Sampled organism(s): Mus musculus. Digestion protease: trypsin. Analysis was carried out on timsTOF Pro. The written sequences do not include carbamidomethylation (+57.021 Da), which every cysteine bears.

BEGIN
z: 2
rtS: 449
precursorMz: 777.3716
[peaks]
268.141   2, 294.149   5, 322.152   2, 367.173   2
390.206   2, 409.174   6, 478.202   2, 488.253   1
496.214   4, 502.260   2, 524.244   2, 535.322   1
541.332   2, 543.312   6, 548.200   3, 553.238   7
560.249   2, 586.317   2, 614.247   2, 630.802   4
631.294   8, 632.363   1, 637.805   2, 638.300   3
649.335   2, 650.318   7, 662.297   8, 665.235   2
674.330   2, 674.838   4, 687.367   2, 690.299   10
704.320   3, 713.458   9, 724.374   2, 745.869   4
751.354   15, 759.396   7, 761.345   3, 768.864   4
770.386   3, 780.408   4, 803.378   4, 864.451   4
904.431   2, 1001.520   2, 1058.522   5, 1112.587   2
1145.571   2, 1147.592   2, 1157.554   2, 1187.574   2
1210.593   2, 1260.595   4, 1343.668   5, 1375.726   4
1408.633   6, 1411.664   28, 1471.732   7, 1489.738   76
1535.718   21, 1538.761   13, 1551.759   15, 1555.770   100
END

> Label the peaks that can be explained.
{"294.149": "y2", "367.173": "b4", "409.174": "y3", "478.202": "b5-H2O", "496.214": "b5", "553.238": "b6", "586.317": "y6-CH4SO", "630.802": "b13²⁺", "637.805": "y12²⁺", "650.318": "y6", "662.297": "a7", "687.367": "y7-CH4SO", "690.299": "b7", "704.320": "b14²⁺", "768.864": "prec-NH3²⁺", "803.378": "b8", "864.451": "y8", "904.431": "b9", "1001.520": "y9", "1058.522": "y10", "1145.571": "b12", "1187.574": "y11", "1260.595": "b13", "1411.664": "y13"}

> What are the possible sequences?
AAHSEGHITAGLDM(ox)K (firm)

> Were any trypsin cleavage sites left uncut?
None present.

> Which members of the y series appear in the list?
y2, y3, y6, y8, y9, y10, y11, y12 and y13.